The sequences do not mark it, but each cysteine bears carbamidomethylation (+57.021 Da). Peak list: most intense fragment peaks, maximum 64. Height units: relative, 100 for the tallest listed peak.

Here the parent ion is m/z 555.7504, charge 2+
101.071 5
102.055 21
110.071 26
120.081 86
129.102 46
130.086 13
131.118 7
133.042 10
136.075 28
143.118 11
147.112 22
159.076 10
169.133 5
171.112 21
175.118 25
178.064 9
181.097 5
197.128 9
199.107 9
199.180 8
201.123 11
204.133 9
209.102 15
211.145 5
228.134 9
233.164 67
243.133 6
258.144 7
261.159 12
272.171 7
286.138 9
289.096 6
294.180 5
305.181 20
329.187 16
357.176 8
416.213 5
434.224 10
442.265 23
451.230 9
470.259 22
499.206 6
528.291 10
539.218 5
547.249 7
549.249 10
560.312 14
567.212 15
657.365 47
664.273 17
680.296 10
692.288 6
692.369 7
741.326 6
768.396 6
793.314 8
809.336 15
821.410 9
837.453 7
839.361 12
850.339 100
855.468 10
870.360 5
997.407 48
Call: IFGEDDETGK
P(correct): 99%
Modified residues: none
Chemical formula: C47H71N11O20
Monoisotopic mass: 1109.4877 Da
Error: -1.3 ppm
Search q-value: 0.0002
Protein: Lipoxygenase homology domain-containing protein 1-like (LOC116308302, A0A6P8J4E4)
Stretches of unproven order: none
What each peak is: E immonium = 102.06, F immonium = 120.08, y1-H2O = 129.10, y1-NH3 = 130.09, y1 = 147.11, TG internal = 159.08, y2 = 204.13, a2 = 233.16, b2 = 261.16, y3 = 305.18, y4-H2O = 416.21, y4 = 434.22, y9^2 = 499.21, y5 = 549.25, y6 = 664.27, y7 = 793.31, y8 = 850.34, y9 = 997.41

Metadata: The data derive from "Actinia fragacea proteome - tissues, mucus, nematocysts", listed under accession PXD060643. Species of origin: Actinia fragacea. Sample details: material: nematocysts; extract: SDT buffer protein extract, trypsin digest. Proteins were proteolysed with trypsin. Tandem mass spectra were obtained on Q Exactive HF.